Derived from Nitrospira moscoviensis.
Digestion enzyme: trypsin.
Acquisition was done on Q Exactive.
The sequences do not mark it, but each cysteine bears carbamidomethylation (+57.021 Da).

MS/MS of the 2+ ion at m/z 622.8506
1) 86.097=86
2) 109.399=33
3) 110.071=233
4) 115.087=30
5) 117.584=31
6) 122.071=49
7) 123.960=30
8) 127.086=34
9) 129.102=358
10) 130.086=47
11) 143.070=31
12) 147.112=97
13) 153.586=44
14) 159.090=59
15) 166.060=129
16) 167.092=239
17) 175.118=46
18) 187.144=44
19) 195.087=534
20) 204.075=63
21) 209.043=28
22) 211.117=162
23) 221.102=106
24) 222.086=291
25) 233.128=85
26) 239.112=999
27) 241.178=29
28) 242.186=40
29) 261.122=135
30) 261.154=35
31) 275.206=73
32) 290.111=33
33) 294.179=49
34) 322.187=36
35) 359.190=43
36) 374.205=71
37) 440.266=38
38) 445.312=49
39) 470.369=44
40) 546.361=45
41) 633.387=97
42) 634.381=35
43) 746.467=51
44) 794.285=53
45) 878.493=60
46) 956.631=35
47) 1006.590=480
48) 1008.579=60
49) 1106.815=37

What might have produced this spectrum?
THPYISTGLKK (99%)

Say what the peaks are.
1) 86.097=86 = L/I immonium
2) 109.399=33 = unassigned
3) 110.071=233 = H immonium
4) 115.087=30 = unassigned
5) 117.584=31 = unassigned
6) 122.071=49 = unassigned
7) 123.960=30 = unassigned
8) 127.086=34 = unassigned
9) 129.102=358 = y1-H2O
10) 130.086=47 = y1-NH3
11) 143.070=31 = unassigned
12) 147.112=97 = y1
13) 153.586=44 = unassigned
14) 159.090=59 = unassigned
15) 166.060=129 = unassigned
16) 167.092=239 = unassigned
17) 175.118=46 = unassigned
18) 187.144=44 = unassigned
19) 195.087=534 = unassigned
20) 204.075=63 = unassigned
21) 209.043=28 = unassigned
22) 211.117=162 = a2
23) 221.102=106 = b2-H2O
24) 222.086=291 = unassigned
25) 233.128=85 = int PY-CO
26) 239.112=999 = b2
27) 241.178=29 = unassigned
28) 242.186=40 = int LK
29) 261.122=135 = int PY
30) 261.154=35 = unassigned
31) 275.206=73 = y2
32) 290.111=33 = unassigned
33) 294.179=49 = unassigned
34) 322.187=36 = unassigned
35) 359.190=43 = int ISTG
36) 374.205=71 = int PYI
37) 440.266=38 = unassigned
38) 445.312=49 = y4
39) 470.369=44 = unassigned
40) 546.361=45 = y5
41) 633.387=97 = y6
42) 634.381=35 = unassigned
43) 746.467=51 = y7
44) 794.285=53 = unassigned
45) 878.493=60 = unassigned
46) 956.631=35 = unassigned
47) 1006.590=480 = y9
48) 1008.579=60 = unassigned
49) 1106.815=37 = unassigned

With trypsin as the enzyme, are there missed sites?
1, namely after K10.

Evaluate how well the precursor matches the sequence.
From the calculated m/z, 622.8535, an error of -4.7 ppm follows.

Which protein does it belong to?
Diaminopimelate decarboxylase (lysA, A0A0K2G781), residues 158 to 168.

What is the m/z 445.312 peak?
mz=445.312; ion=y4; description=the last 4 residues (GLKK), charge 1+